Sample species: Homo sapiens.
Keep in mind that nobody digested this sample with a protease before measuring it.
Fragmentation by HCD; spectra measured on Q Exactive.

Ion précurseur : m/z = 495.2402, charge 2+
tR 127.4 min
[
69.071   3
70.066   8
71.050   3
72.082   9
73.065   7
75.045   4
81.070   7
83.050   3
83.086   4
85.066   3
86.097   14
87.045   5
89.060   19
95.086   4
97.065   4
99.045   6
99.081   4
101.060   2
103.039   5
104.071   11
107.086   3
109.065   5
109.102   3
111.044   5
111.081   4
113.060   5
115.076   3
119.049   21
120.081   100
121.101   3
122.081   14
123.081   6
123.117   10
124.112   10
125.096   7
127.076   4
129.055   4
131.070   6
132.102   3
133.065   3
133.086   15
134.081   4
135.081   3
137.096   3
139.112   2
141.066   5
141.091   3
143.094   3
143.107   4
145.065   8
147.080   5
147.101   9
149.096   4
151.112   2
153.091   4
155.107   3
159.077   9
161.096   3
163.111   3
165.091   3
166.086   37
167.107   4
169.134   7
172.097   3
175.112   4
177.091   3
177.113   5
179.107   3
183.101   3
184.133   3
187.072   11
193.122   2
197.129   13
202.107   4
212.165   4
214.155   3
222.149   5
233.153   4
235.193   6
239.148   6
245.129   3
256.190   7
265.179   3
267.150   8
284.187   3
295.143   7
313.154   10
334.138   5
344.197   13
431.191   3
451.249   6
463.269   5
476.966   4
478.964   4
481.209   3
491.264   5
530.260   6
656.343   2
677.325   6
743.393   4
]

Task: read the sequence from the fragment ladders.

A precursor at m/z 495.2402 with charge 2+ means a neutral mass of 988.466 Da.

Series: y; read from: C-terminus; start: water plus a proton (19.018):
y1 166.086: +147.068 = F
y2 313.154: +147.068 = F
y 656.343: +343.189 = a gap, not read here
Remainder from the last y ion to MH+: 333.13 = a gap that fits F + W, or M(+15.99) + W (order open)

b ions: N-terminus first, starting mass one proton (1.007):
b 187.072: +186.065 = a gap that fits W, or A + D, or E + G (order open)
b 334.138: +147.066 = F
b 431.191: +97.053 = P
b 530.260: +99.069 = V
b 677.325: +147.065 = F
Delta mass, final b ion to full peptide (MH+ minus water): 294.14 = maybe F + F

Together the steps give {186.065}FPVFFF, with each open stretch written as its mass.

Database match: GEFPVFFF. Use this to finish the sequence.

186.065 Da is GE, whose residues add up to 186.064.
Calculated mass 988.469 Da; observed 988.466 Da.

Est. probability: 99%
Matched peaks:
y(1): 166.086
y(2): 313.154
y(5): 656.343
b(2): 187.072
b(3): 334.138
b(4): 431.191
b(5): 530.260
b(6): 677.325
y(2)-18: 295.143
a(2): 159.077
int FPV: 344.197
int FPVF: 491.264
immonium P: 70.066
immonium V: 72.082
immonium F: 120.081